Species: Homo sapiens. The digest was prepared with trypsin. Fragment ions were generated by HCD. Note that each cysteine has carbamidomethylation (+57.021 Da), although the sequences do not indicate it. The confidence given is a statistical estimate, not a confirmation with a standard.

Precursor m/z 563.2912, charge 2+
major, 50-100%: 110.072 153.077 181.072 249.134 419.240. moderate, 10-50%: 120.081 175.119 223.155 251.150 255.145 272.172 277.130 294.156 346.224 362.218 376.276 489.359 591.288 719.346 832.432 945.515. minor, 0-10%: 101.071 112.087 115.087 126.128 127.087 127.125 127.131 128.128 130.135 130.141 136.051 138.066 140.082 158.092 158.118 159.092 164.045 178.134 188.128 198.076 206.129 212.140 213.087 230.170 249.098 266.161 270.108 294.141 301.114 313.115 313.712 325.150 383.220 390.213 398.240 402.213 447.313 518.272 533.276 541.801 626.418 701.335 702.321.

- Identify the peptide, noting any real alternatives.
  [+43.0058]-HLLQGDFPR (prob. 0.99)

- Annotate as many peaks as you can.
  101.071,immonium Q
110.072,immonium H
112.087,immonium R-17
120.081,immonium F
153.077,a1
158.092,y1-17
175.119,y1
181.072,b1
255.145,y2-17
266.161,a2
272.172,y2
294.156,b2
301.114,QGD internal
402.213,y3-17
419.240,y3
518.272,b4-17
591.288,y5
701.335,y6-18
702.321,y6-17
719.346,y6
832.432,y7
945.515,y8

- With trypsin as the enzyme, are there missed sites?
  No missed cleavages.

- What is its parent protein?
  Lysocardiolipin acyltransferase 1 (LCLAT1, Q6UWP7), residues 271 to 279.